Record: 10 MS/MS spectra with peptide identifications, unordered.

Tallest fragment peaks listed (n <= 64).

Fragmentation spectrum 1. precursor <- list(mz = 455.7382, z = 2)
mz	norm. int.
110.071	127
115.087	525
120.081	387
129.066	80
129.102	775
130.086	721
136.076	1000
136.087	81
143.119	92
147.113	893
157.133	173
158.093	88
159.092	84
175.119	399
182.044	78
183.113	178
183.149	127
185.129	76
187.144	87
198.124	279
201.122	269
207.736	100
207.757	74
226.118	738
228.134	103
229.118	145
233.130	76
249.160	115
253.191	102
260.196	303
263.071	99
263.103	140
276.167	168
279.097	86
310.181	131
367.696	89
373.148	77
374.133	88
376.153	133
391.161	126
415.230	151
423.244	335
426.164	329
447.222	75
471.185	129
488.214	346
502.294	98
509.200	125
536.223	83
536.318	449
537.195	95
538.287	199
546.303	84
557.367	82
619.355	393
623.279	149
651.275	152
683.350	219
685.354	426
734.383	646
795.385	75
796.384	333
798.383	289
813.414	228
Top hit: PQFDYLK - 99%
Precursor mass error: +2.4 ppm
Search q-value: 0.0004
Measured neutral mass: 909.462 Da
Order not shown by the fragments: none
Marked peaks: 120.081 immonium F; 129.102 y1-H2O; 130.086 y1-NH3; 136.076 immonium Y; 147.113 y1; 198.124 a2; 226.118 b2; 260.196 y2; 263.103 internal-FD; 279.097 internal-DY; 391.161 internal-QFD; 426.164 internal-FDY; 447.222 precursor-NH3 2+; 471.185 b4-NH3; 488.214 b4; 538.287 y4; 623.279 a5; 651.275 b5; 685.354 y5; 796.384 y6-NH3; 813.414 y6

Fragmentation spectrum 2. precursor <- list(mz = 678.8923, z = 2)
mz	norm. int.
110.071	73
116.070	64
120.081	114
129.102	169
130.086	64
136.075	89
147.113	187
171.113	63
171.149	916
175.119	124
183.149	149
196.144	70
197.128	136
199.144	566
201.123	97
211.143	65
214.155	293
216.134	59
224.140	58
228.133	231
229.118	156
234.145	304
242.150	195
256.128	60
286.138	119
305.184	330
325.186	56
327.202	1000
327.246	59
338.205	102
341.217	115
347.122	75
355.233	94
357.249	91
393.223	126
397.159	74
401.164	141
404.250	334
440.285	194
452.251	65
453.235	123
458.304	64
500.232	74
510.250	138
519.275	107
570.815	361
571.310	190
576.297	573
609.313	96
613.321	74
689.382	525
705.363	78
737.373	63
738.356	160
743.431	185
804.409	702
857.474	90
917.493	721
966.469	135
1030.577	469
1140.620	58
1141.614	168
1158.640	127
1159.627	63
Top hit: VVQLLDLGDVASK - 99%
Precursor mass error: +3.0 ppm
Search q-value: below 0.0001
Measured neutral mass: 1355.770 Da
Order not shown by the fragments: none
Marked peaks: 129.102 y1-H2O; 130.086 y1-NH3; 147.113 y1; 171.113 internal-LG; 171.149 a2; 199.144 b2; 201.123 internal-LD-CO; 214.155 internal-QL-CO; 216.134 y2-H2O; 228.133 internal-VQ; 229.118 internal-LD; 234.145 y2; 242.150 internal-QL; 286.138 internal-DLG; 305.184 y3; 327.202 b3; 341.217 internal-VQL; 355.233 internal-QLL; 401.164 internal-DLGD; 404.250 y4; 440.285 b4; 519.275 y5; 570.815 y11-H2O 2+; 571.310 y11-NH3 2+; 576.297 y6; 689.382 y7; 804.409 y8; 917.493 y9; 1030.577 y10; 1140.620 y11-H2O; 1141.614 y11-NH3; 1158.640 y11

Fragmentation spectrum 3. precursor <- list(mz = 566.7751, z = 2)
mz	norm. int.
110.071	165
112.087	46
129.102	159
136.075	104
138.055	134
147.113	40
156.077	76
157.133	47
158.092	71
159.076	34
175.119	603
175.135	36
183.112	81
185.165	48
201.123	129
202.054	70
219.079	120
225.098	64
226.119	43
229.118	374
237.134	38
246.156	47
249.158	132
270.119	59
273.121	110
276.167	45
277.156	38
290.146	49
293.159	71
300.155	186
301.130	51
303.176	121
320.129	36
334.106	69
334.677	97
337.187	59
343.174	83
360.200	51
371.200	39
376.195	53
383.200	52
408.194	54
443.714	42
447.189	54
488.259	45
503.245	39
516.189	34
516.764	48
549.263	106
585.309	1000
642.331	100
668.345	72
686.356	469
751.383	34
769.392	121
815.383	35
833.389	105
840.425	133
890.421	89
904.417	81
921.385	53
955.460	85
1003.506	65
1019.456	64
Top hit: LDAM(+15.99)TPQNAR - 99%
Precursor mass error: +1.2 ppm
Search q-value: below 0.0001
Measured neutral mass: 1131.536 Da
Order not shown by the fragments: none
Marked peaks: 112.087 immonium R-NH3; 158.092 y1-NH3; 175.119 y1; 201.123 a2; 219.079 internal-AM(+15.99); 226.119 internal-PQ; 229.118 b2; 246.156 y2; 293.159 y5 2+; 300.155 b3; 320.129 internal-AM(+15.99)T; 334.106 internal-DAM(+15.99); 334.677 y6-H2O 2+; 343.174 y3-NH3; 360.200 y3; 408.194 y7-H2O 2+; 443.714 y8-H2O 2+; 447.189 b4; 488.259 y4; 585.309 y5; 668.345 y6-H2O; 686.356 y6; 769.392 y7-CH4SO; 815.383 y7-H2O; 833.389 y7; 840.425 y8-CH4SO; 904.417 y8; 955.460 y9-CH4SO; 1019.456 y9

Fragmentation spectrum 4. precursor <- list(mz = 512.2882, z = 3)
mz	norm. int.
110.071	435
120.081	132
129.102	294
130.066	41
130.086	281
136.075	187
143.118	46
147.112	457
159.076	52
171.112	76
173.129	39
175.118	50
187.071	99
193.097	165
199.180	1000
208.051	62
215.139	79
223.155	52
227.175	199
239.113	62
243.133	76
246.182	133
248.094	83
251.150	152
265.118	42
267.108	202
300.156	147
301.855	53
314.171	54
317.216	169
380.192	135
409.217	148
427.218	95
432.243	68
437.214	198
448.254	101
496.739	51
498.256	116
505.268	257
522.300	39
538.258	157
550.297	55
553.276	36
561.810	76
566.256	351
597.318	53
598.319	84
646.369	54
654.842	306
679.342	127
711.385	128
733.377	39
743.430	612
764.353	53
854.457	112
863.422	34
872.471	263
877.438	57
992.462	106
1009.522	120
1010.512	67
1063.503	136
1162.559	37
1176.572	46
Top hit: LLGELHEPTLDAVK - 99%
Precursor mass error: +1.6 ppm
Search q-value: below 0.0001
Measured neutral mass: 1533.843 Da
Order not shown by the fragments: G3-E4, T9-L10
Marked peaks: 110.071 immonium H; 129.102 y1-H2O; 130.086 y1-NH3; 143.118 internal-LG-CO; 147.112 y1; 159.076 internal-GE-CO; 171.112 internal-LG; 187.071 internal-GE; 199.180 a2; 215.139 internal-TL; 223.155 internal-LH-CO; 227.175 b2; 239.113 internal-HE-CO; 243.133 internal-EL; 246.182 y2; 251.150 internal-LH; 267.108 internal-HE; 300.156 internal-LGE; 317.216 y3; 380.192 internal-ELH; 427.218 internal-PTLD; 432.243 y4; 437.214 internal-GELH; 498.256 internal-PTLDA; 505.268 y9 2+; 561.810 y10 2+; 646.369 y6; 654.842 y12 2+; 711.385 y13 2+; 743.430 y7; 854.457 y8-H2O; 872.471 y8; 1009.522 y9

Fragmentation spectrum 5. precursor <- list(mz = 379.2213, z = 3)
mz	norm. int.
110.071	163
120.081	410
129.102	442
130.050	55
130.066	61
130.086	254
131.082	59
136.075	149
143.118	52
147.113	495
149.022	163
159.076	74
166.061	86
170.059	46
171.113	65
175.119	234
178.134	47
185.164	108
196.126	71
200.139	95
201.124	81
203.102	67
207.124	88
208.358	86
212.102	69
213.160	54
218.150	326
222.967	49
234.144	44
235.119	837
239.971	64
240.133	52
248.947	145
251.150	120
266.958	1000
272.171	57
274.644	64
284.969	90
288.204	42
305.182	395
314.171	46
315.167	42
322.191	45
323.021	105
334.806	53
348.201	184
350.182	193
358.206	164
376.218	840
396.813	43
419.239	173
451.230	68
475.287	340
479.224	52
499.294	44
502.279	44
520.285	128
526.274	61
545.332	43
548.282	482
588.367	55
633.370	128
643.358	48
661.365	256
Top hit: PHLAELVASAK - 99%
Precursor mass error: +2.1 ppm
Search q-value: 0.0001
Measured neutral mass: 1134.642 Da
Order not shown by the fragments: P1-H2
Marked peaks: 110.071 immonium H; 129.102 y1-H2O; 130.086 y1-NH3; 131.082 internal-AS-CO; 143.118 internal-VA-CO; 147.113 y1; 159.076 internal-AS; 171.113 internal-VA; 185.164 internal-LV-CO; 200.139 y2-H2O; 201.124 y2-NH3; 207.124 a2; 213.160 internal-LV; 218.150 y2; 235.119 b2; 251.150 internal-HL; 274.644 b5 2+; 305.182 y3; 314.171 internal-LAE; 348.201 b3; 358.206 y4-H2O; 376.218 y4; 419.239 b4; 451.230 internal-HLAE; 475.287 y5; 520.285 a5; 548.282 b5; 588.367 y6; 633.370 a6; 643.358 b6-H2O; 661.365 b6

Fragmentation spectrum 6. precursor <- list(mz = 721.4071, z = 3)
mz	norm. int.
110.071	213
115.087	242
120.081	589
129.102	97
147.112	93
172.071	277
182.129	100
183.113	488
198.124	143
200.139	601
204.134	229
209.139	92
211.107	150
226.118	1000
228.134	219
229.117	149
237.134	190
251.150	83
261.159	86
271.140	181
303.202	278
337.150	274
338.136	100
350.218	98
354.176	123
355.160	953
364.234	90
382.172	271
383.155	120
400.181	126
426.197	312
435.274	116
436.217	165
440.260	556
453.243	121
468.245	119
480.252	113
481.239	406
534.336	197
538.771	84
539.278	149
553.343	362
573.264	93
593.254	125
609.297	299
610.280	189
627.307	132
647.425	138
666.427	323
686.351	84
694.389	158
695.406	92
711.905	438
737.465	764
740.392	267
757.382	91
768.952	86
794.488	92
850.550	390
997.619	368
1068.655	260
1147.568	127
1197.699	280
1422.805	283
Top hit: QVGNVELPQEAFLAILHVGK - 99%
Precursor mass error: +4.6 ppm
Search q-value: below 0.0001
Measured neutral mass: 2161.199 Da
Order not shown by the fragments: Q1-V2, G3-E6, P8-Q9
Marked peaks: 110.071 immonium H; 120.081 immonium F; 129.102 y1-H2O; 147.112 y1; 172.071 internal-GN; 198.124 internal-PQ-CO; 200.139 a2; 204.134 y2; 209.139 internal-HV-CO; 211.107 b2-NH3; 226.118 internal-PQ; 228.134 b2; 229.117 internal-VE; 237.134 internal-HV; 251.150 internal-LH; 261.159 internal-FL; 271.140 internal-VGN; 303.202 y3; 337.150 internal-PQE-H2O; 350.218 internal-LHV; 355.160 internal-PQE; 364.234 internal-ILH; 382.172 b4-NH3; 400.181 internal-GNVE; 426.197 internal-PQEA; 435.274 internal-AILH; 440.260 y4; 468.245 internal-ELPQ; 480.252 b5-H2O; 481.239 b5-NH3; 553.343 y5; 573.264 internal-PQEAF; 609.297 b6-H2O; 610.280 b6-NH3; 627.307 b6; 666.427 y6; 686.351 internal-PQEAFL; 711.905 y13 2+; 737.465 y7; 740.392 b7; 850.550 y8; 997.619 y9; 1068.655 y10; 1147.568 b11-H2O; 1197.699 y11; 1422.805 y13

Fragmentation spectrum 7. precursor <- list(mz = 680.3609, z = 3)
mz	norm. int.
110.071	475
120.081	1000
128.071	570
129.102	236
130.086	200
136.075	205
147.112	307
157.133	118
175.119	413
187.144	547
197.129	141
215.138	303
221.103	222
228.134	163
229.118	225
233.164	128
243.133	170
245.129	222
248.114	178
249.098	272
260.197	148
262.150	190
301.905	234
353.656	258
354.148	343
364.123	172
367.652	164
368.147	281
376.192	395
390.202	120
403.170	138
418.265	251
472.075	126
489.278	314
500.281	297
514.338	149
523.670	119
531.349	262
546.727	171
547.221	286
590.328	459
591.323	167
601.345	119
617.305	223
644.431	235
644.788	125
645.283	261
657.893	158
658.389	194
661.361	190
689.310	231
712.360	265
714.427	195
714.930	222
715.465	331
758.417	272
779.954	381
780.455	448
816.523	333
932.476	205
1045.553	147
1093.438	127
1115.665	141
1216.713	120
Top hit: QHDFSHATGELTALLSAIK - 99%
Precursor mass error: +6.1 ppm
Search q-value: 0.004
Measured neutral mass: 2038.061 Da
Order not shown by the fragments: Q1-A7, G9-L11, S16-A17
Marked peaks: 110.071 immonium H; 120.081 immonium F; 129.102 y1-H2O; 130.086 y1-NH3; 147.112 y1; 248.114 b2-H2O; 249.098 b2-NH3; 260.197 y2; 364.123 b3-NH3; 367.652 b6-H2O 2+; 368.147 b6-NH3 2+; 403.170 b7-H2O 2+; 418.265 y4; 531.349 y5; 546.727 b10-H2O 2+; 547.221 b10-NH3 2+; 644.431 y6; 689.310 b13-H2O 2+; 715.465 y7; 816.523 y8; 1093.438 b10-NH3; 1115.665 y11; 1216.713 y12

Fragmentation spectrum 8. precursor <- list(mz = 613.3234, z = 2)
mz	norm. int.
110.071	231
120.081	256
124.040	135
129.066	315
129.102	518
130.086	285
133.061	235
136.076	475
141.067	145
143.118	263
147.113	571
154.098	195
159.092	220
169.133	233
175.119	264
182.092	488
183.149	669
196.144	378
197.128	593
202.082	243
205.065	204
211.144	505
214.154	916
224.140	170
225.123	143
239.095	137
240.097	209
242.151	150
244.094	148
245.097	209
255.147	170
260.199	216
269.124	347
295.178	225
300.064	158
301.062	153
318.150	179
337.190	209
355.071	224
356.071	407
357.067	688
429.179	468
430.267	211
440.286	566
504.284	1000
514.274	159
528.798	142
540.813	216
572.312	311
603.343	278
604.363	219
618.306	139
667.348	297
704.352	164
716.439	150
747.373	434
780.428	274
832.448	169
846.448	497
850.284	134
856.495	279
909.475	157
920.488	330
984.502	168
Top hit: QIGM(+15.99)IYPM(+15.99)LK - 99%
Precursor mass error: +6.2 ppm
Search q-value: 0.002
Measured neutral mass: 1224.632 Da
Order not shown by the fragments: Q1-I2, G3-M4, P7-M8
Marked peaks: 129.102 y1-H2O; 130.086 y1-NH3; 136.076 immonium Y; 147.113 y1; 214.154 a2; 224.140 b2-H2O; 225.123 b2-NH3; 242.151 b2; 260.199 y2; 318.150 internal-IGM(+15.99); 429.179 b4-NH3; 440.286 y4-CH4SO; 504.284 y4; 667.348 y5; 704.352 b6-H2O; 780.428 y6; 920.488 y8-CH4SO; 984.502 y8

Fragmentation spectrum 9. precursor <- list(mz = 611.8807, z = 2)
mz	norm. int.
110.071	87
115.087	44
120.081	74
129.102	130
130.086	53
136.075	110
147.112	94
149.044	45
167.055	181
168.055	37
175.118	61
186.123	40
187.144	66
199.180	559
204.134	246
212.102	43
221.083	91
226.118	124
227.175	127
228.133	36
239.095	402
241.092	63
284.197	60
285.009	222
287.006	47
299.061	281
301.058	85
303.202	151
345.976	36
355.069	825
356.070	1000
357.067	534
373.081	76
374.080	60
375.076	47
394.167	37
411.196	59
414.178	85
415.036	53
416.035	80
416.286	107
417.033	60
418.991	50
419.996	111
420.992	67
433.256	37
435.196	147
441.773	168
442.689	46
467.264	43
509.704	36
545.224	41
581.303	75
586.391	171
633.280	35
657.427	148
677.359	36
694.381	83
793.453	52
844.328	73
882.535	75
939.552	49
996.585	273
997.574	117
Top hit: LLGGPQAGIIVGK - 99%
Precursor mass error: +1.9 ppm
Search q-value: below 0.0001
Measured neutral mass: 1221.747 Da
Order not shown by the fragments: P5-Q6
Marked peaks: 129.102 y1-H2O; 130.086 y1-NH3; 147.112 y1; 186.123 y2-H2O; 199.180 a2; 204.134 y2; 212.102 internal-GGP; 227.175 b2; 228.133 internal-LGG; 284.197 b3; 303.202 y3; 416.286 y4; 433.256 y9-NH3 2+; 441.773 y9 2+; 467.264 internal-PQAGI; 586.391 y6; 657.427 y7; 677.359 b8-NH3; 694.381 b8; 882.535 y9; 939.552 y10; 996.585 y11

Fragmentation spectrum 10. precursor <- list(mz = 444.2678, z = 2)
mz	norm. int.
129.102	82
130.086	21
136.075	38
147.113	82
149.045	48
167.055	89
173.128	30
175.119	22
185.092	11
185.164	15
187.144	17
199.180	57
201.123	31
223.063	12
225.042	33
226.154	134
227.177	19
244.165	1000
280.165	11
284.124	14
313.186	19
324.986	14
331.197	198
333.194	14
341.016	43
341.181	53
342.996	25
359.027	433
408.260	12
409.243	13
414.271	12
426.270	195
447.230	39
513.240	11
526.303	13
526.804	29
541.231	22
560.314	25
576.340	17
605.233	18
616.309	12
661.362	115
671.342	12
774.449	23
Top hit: ILTLSQGR - 90%
Precursor mass error: -2.9 ppm
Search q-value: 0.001
Measured neutral mass: 886.521 Da
Order not shown by the fragments: S5-G7
Marked peaks: 175.119 y1; 199.180 a2; 227.177 b2; 447.230 y4; 560.314 y5; 661.362 y6; 774.449 y7

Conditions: For digestion, trypsin was used. MS2 spectra: HCD, acquired on Q Exactive.